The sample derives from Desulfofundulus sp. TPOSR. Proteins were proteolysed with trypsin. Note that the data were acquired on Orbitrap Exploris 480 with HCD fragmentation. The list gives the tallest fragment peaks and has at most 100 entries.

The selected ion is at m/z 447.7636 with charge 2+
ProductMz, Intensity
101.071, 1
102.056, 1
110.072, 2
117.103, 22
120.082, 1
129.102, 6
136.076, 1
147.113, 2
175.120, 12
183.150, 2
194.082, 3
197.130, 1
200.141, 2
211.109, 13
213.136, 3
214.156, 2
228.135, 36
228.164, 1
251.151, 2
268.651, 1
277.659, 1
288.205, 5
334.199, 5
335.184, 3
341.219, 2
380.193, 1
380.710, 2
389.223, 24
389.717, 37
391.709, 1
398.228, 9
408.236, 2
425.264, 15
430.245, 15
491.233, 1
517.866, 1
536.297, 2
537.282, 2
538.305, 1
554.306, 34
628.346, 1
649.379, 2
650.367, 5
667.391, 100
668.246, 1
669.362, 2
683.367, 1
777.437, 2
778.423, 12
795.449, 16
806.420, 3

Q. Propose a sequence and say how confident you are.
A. VQIEHLR
Estimated probability: 99%

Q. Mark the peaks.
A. 101.071 is Q immonium, 102.056 is E immonium, 110.072 is H immonium, 175.120 is y1, 200.141 is a2, 211.109 is b2-17, 228.135 is b2, 251.151 is int(HL), 268.651 is y4-18^2, 277.659 is y4^2, 288.205 is y2, 334.199 is y5^2, 341.219 is b3, 380.193 is int(IEH), 389.223 is y6-18^2, 389.717 is y6-17^2, 398.228 is y6^2, 408.236 is y3-17, 425.264 is y3, 536.297 is y4-18, 537.282 is y4-17, 554.306 is y4, 649.379 is y5-18, 650.367 is y5-17, 667.391 is y5, 777.437 is y6-18, 778.423 is y6-17, 795.449 is y6